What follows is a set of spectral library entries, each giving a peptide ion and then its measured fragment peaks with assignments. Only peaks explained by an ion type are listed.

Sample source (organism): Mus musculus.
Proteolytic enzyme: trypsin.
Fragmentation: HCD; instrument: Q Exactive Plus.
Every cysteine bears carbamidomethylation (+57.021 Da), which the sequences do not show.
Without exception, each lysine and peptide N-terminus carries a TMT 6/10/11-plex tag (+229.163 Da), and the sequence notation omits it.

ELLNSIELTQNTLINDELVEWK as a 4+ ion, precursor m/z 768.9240
376.274 [100] (y1)
562.352 [93] (y2)
691.394 [68] (y3)
786.451 [47] (b5)
1028.576 [41] (b7)
230.169 [28] (tag ion)
159.091 [26] (imm(W))
790.461 [25] (y4)
699.420 [25] (b4)
585.378 [25] (b3)
899.535 [23] (b6)
472.295 [18] (b2)
1141.660 [17] (b8)
359.118 [15] (int NDE)
230.076 [13] (int ND)
216.097 [13] (int NT)
673.383 [12] (y3-H2O)
215.138 [12] (int LT)
201.122 [10] (int SI)
230.112 [10] (int TQ)
359.211 [10] (b1)
273.166 [10] (y2-NH3(2+))
102.055 [9] (imm(E))
243.133 [9] (int IE)
472.202 [8] (int INDE)
245.076 [8] (int DE)
881.526 [8] (b6-H2O)
229.117 [7] (int VE)
344.155 [7] (int TQN)
1242.709 [7] (b9)
326.144 [7] (int TQN-H2O)
343.159 [6] (int IND)
197.127 [6] (int LT-H2O)
184.071 [6] (int NS-H2O)
903.546 [6] (y5)
185.164 [6] (int LV-CO)
243.107 [6] (int QN)
198.086 [5] (int NT-H2O)
871.540 [5] (a6)
329.180 [5] (int NTL)
311.169 [5] (int NTL-H2O)
187.143 [5] (int LT-CO)
1261.655 [5] (y8)
225.122 [5] (int IE-H2O)
758.458 [4] (a5)
228.133 [4] (int LN)
213.159 [4] (int LV)
358.159 [4] (int DEL)
173.128 [4] (int SI-CO)
1370.766 [4] (b10)
1224.697 [3] (b9-H2O)
281.680 [3] (y2(2+))
202.081 [3] (int NS)
101.071 [3] (imm(Q))
212.102 [3] (int TQ-H2O)
1000.578 [3] (a7)
445.202 [3] (int TQNT)
359.246 [3] (y1-NH3)
457.237 [3] (int LTQN)
ID confidence: 99%

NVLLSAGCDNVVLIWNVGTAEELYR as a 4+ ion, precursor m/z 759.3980
556.364 [100] (b3)
443.280 [83] (b2)
159.091 [72] (imm(W))
938.454 [71] (y8)
669.447 [68] (b4)
756.479 [35] (b5)
175.118 [33] (y1)
344.212 [28] (b1)
738.468 [28] (b5-H2O)
230.169 [25] (tag ion)
301.129 [21] (int WN)
136.075 [21] (imm(Y))
133.043 [18] (imm(C(cam)))
580.307 [17] (y4)
451.264 [17] (y3)
780.385 [16] (y6)
709.348 [16] (y5)
1151.565 [16] (y10)
1037.524 [16] (y9)
213.159 [16] (int VL)
884.538 [16] (b7)
415.286 [15] (a2)
881.434 [15] (y7)
186.123 [14] (int NV-CO)
827.516 [14] (b6)
1337.644 [13] (y11)
214.118 [12] (int NV)
338.181 [12] (y2)
920.442 [12] (y8-H2O)
809.507 [12] (b6-H2O)
218.059 [11] (int GC)
230.076 [11] (int DN)
329.144 [10] (int DNV)
390.106 [10] (int CDN)
185.164 [9] (int VL-CO)
159.076 [9] (int SA)
321.154 [9] (y2-NH3)
333.085 [8] (int GCD)
158.092 [8] (y1-NH3)
1159.593 [8] (b9)
201.086 [8] (int AE)
276.064 [7] (int CD)
300.170 [7] (int IW)
313.186 [7] (int NVV)
1273.635 [6] (b10)
414.213 [6] (int IWN)
400.197 [6] (int WNV)
404.122 [5] (int AGCD)
447.129 [5] (int GCDN)
1134.543 [5] (y10-NH3)
173.092 [5] (int TA)
1320.626 [5] (y11-NH3)
330.128 [5] (int AEE)
1019.511 [5] (y9-H2O)
199.143 [5] (int VV)
259.092 [5] (int EE)
141.065 [5] (int SA-H2O)
1133.549 [4] (y10-H2O)
489.173 [4] (int CDNV)
272.175 [4] (int IW-CO)
216.097 [4] (int SAG)
ID confidence: 99%